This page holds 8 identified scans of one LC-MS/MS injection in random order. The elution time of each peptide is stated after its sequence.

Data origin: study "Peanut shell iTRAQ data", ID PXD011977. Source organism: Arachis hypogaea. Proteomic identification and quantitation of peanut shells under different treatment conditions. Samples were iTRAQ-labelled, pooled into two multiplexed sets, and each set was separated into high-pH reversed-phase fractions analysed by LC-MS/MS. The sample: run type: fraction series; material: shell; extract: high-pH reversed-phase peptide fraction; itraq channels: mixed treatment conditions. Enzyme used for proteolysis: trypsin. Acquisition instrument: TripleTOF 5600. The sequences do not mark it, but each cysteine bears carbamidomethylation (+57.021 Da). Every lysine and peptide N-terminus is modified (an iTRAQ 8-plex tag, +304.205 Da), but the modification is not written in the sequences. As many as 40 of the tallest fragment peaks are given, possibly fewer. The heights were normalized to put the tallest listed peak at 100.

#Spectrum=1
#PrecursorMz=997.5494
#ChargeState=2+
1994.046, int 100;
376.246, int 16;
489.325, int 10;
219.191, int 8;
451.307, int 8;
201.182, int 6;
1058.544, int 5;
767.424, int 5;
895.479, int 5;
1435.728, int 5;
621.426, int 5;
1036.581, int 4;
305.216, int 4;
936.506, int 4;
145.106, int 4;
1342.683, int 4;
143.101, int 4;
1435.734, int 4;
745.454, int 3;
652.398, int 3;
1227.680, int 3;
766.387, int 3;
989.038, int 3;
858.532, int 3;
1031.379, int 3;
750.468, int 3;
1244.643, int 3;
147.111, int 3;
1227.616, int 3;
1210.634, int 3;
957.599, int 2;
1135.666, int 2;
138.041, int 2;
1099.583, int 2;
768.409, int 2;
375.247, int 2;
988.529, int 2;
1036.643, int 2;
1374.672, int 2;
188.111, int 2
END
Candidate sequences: {"AIYDQYGEEGLK": "secure, 99%"}
Peaks accounted for: 621.426 y3 +GLK, 750.468 y4 +E, 1099.583 y7 +YGE, 1342.683 y9 +DQ, 376.246 b1 +A, 489.325 b2 +I, 652.398 b3 +Y, 767.424 b4 +D, 895.479 b5 +Q, 1058.544 b6 +Y, 1210.634 y8-NH3, 988.529 parent-H2O++, 989.038 parent-NH3++
Retention time: 19.6 min

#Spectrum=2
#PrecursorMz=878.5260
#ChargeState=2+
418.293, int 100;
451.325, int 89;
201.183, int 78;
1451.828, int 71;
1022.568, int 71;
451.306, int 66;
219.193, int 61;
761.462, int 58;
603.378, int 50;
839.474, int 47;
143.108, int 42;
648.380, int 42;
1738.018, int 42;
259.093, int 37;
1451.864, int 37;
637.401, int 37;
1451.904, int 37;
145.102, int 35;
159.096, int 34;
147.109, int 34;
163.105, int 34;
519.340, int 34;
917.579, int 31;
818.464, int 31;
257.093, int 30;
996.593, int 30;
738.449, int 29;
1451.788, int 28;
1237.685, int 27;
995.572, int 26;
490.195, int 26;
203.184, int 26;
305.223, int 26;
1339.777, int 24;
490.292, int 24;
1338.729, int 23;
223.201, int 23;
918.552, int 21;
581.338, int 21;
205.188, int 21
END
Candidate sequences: {"LTELGVTTWK": "secure, 99%"}
Peaks accounted for: 451.325 y1 +K, 637.401 y2 +W, 738.449 y3 +T, 839.474 y4 +T, 995.572 y6 +GV, 1237.685 y8 +EL, 1338.729 y9 +T, 418.293 b1 +L, 519.340 b2 +T, 648.380 b3 +E, 761.462 b4 +L, 917.579 b6 +GV
Retention time: 35.3 min

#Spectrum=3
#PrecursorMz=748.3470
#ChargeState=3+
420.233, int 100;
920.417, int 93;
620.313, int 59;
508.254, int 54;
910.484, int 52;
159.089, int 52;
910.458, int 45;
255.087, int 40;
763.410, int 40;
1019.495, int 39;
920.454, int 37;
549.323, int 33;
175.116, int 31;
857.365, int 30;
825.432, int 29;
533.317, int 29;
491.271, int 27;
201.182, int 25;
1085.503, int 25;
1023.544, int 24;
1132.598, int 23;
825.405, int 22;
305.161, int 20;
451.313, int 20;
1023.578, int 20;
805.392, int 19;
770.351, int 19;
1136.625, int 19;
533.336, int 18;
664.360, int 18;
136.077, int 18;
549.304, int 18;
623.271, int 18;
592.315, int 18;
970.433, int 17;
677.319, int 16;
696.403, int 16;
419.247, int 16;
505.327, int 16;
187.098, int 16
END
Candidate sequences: {"DIYEWFDISFDEFGR": "secure, 99%"}
Peaks accounted for: 175.116 y1 +R, 508.254 y4 +EFG, 623.271 y5 +D, 770.351 y6 +F, 857.365 y7 +S, 970.433 y8 +I, 1085.503 y9 +D, 420.233 b1 +D, 533.317 b2 +I, 825.432 b4 +YE, 505.327 a2, 136.077 Imm-Y, 159.089 Imm-W
Retention time: 59.9 min

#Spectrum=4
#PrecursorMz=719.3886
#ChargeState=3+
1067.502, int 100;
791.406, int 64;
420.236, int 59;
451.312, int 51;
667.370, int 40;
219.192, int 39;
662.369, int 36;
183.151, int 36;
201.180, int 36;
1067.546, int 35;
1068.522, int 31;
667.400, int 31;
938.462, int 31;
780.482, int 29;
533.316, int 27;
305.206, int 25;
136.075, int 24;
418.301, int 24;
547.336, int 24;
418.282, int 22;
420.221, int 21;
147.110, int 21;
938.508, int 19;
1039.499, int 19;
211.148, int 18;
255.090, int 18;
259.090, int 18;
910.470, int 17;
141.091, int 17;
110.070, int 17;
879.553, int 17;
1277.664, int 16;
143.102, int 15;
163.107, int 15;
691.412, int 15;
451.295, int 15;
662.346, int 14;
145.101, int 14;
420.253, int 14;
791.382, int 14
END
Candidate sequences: {"LEDEFEPIVLSEK": "secure, 99%"}
Peaks accounted for: 451.312 y1 +K, 667.400 y3 +SE, 780.482 y4 +L, 879.553 y5 +V, 418.301 b1 +L, 547.336 b2 +E, 662.369 b3 +D, 791.406 b4 +E, 938.462 b5 +F, 1067.502 b6 +E, 1277.664 b8 +PI
Retention time: 41.8 min

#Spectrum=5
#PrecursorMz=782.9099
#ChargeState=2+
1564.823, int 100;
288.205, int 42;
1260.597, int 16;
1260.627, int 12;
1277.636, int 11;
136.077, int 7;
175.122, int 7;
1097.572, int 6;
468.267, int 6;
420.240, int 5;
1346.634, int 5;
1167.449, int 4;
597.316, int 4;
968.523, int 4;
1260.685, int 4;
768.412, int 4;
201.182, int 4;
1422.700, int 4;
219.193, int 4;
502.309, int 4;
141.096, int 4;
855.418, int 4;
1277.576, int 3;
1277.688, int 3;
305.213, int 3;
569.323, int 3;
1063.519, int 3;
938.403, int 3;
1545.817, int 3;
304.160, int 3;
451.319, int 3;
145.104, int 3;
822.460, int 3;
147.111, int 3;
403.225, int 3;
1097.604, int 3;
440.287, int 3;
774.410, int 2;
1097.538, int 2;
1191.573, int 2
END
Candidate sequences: {"YELSHEVDLR": "secure, 99%"}
Peaks accounted for: 175.122 y1 +R, 288.205 y2 +L, 403.225 y3 +D, 768.412 y6 +HEV, 855.418 y7 +S, 968.523 y8 +L, 1097.572 y9 +E, 468.267 b1 +Y, 597.316 b2 +E, 1063.519 b6, 1277.636 b8 +VD, 440.287 a1, 569.323 a2, 774.410 parent-NH3++, 1564.823 parent, 136.077 Imm-Y, 305.213 tag ion
Retention time: 16.2 min

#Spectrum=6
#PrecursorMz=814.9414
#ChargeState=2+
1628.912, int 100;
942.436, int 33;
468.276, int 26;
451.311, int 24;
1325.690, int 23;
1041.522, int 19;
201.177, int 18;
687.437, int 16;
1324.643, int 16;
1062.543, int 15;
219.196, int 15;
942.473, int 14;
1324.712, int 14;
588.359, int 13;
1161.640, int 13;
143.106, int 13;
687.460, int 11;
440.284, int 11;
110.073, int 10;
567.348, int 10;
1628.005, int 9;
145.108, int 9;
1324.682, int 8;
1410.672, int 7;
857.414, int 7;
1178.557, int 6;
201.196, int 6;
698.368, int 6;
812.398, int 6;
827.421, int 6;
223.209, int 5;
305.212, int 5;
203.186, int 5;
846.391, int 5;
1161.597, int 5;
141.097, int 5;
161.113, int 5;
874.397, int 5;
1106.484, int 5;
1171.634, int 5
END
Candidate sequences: {"YVMEDVHK": "secure, 99%"}
Peaks accounted for: 451.311 y1 +K, 687.437 y3 +VH, 1062.543 y6 +MED, 1161.640 y7 +V, 468.276 b1 +Y, 567.348 b2 +V, 698.368 b3 +M, 827.421 b4 +E, 942.436 b5 +D, 1041.522 b6 +V, 1178.557 b7 +H, 440.284 a1, 110.073 Imm-H, 305.212 tag ion
Retention time: 12.1 min

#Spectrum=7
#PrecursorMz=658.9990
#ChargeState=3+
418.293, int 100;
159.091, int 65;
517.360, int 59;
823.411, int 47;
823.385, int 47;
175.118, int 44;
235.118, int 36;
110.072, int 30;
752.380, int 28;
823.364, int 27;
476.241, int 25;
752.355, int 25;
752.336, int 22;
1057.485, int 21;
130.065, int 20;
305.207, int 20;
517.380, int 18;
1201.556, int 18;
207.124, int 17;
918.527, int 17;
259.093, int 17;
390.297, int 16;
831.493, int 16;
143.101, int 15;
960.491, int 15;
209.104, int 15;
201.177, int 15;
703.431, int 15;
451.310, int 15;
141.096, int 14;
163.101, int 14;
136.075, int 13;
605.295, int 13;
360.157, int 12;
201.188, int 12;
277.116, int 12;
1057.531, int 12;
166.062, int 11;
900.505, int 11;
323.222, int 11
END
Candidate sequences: {"IVWAGSPHAFEVSDR": "secure, 99%"}
Peaks accounted for: 175.118 y1 +R, 476.241 y4 +VSD, 752.355 y6 +FE, 823.385 y7 +A, 1057.485 y9 +PH, 1201.556 y11 +GS, 418.293 b1 +I, 517.360 b2 +V, 703.431 b3 +W, 831.493 b5 +AG, 918.527 b6 +S, 900.505 b6-H2O, 390.297 a1, 207.124 int(PH-CO), 235.118 int(PH), 277.116 int(FE), 110.072 Imm-H, 159.091 Imm-W, 305.207 tag ion
Retention time: 27.1 min

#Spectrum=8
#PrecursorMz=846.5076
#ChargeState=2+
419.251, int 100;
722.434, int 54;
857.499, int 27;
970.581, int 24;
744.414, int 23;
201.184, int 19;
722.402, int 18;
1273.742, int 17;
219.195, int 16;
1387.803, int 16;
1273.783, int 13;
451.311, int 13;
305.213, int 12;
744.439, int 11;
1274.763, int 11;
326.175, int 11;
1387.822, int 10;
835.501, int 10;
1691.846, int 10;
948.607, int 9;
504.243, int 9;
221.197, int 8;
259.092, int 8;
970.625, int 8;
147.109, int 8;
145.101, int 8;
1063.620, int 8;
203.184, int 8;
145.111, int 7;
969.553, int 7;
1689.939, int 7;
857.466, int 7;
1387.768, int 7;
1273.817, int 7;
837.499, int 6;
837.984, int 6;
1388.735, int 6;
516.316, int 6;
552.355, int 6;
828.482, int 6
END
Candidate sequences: {"NPLDLLPSSK": "secure, 99%"}
Peaks accounted for: 451.311 y1 +K, 722.434 y4 +PSS, 835.501 y5 +L, 948.607 y6 +L, 1063.620 y7 +D, 1273.783 y9 +PL, 419.251 b1 +N, 516.316 b2 +P, 744.414 b4 +LD, 857.499 b5 +L, 970.581 b6 +L, 837.499 parent-H2O++, 837.984 parent-NH3++, 305.213 tag ion
Retention time: 31.4 min